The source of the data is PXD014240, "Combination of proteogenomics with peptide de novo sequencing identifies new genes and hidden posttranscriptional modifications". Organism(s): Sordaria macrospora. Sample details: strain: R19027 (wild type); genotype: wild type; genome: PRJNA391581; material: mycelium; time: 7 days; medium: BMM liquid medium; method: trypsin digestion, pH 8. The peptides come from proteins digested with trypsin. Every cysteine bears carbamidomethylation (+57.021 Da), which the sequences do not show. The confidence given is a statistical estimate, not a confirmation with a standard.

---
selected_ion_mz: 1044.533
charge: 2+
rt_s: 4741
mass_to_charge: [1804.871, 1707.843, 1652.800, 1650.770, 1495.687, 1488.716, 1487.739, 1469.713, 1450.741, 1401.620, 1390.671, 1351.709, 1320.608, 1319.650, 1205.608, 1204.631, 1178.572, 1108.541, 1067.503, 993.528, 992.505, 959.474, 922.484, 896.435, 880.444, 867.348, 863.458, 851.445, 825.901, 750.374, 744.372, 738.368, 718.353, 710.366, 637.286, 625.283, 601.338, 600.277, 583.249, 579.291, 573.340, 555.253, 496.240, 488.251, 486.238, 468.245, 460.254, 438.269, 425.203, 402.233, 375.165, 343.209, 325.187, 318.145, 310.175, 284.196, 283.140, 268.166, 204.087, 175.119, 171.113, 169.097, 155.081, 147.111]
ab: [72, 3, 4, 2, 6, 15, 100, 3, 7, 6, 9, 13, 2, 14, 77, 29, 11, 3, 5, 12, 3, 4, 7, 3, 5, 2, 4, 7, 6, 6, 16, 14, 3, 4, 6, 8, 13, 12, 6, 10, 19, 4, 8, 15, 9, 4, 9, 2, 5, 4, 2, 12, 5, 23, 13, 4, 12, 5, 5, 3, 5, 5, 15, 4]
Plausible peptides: {"GLLPGYPANPDAAILEADYK": "99%"}
Cleavages seen: 18 of 19 | Neutral mass: 2087.051 Da | Residues the ladder does not order: G1-L2
Peak labels: y1 +K at 147.11, y2 +Y at 310.18, y3 +D at 425.20, y4 +A at 496.24, y5 +E at 625.28, y6 +L at 738.37, y7 +I at 851.45, y8 +A at 922.48, y9 +A at 993.53, y10 +D at 1108.54, y11 +P at 1205.61, y12 +N at 1319.65, y13 +A at 1390.67, y14 +P at 1487.74, y14 2+ at 744.37, y15 +Y at 1650.77, y15 2+ at 825.90, y16 +G at 1707.84, y17 +P at 1804.87, y18 2+ +L at 959.47, b2 +GL at 171.11, b3 +L at 284.20, b5 +PG at 438.27, b6 +Y at 601.34, y14-H2O at 1469.71, a6 at 573.34, internal PG at 155.08, internal PA at 169.10, internal LPG at 268.17, internal PAN at 283.14, internal PGY at 318.15, internal PDAAI at 468.25, internal PGYPAN at 600.28